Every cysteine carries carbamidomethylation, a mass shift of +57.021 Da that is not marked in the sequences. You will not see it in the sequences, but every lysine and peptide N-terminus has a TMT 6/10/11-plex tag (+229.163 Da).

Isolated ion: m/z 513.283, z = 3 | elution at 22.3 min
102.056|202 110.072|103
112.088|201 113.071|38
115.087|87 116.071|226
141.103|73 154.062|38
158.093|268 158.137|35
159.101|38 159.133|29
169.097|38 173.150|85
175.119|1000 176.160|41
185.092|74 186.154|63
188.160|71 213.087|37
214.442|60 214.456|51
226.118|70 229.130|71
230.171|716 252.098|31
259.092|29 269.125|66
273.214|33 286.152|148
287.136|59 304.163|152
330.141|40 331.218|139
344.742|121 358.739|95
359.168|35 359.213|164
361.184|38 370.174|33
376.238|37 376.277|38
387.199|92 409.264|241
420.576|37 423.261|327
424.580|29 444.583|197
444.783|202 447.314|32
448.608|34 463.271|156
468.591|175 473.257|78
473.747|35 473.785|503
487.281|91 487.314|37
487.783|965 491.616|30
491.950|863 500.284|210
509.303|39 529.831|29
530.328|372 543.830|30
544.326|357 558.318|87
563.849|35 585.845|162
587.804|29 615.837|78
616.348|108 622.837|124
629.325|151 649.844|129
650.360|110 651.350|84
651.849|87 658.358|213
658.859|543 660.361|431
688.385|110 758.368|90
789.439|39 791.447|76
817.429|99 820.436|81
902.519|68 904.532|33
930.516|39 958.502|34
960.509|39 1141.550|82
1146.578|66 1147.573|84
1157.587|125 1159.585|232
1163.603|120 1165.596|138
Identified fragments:
imm(E): 102.056
imm(R-NH3): 112.088
y1-NH3: 158.093
y1: 175.119
tag ion: 230.171
y2-H2O: 286.152
y2-NH3: 287.136
y2: 304.163
a1: 331.218
b2²⁺: 358.739
b1: 359.213
y3-CH4SO: 387.199
b3²⁺: 423.261
b4²⁺: 487.783
precursor-CH4SO³⁺: 491.950
y4-CH4SO: 500.284
b5²⁺: 544.326
int. KEE: 616.348
y5-CH4SO: 629.325
y6-CH4SO: 758.368
Best candidate: EKEELM[+15.9949]ER
Confidence: very high
Modifications: oxidation on M6; Chemical formula: C59[13C]8H114N14[15N]2O22S; Monoisotopic mass: 1536.8223 Da; Share of listed intensity explained: 45%; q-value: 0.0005; Organism: Mus musculus; Order taken from the database: none

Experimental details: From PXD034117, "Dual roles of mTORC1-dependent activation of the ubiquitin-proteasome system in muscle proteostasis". The sample comes from Mus musculus. Experimental condition: material: skeletal muscle. Proteins were cut into peptides with trypsin. What were the spectra measured on? Q Exactive HF.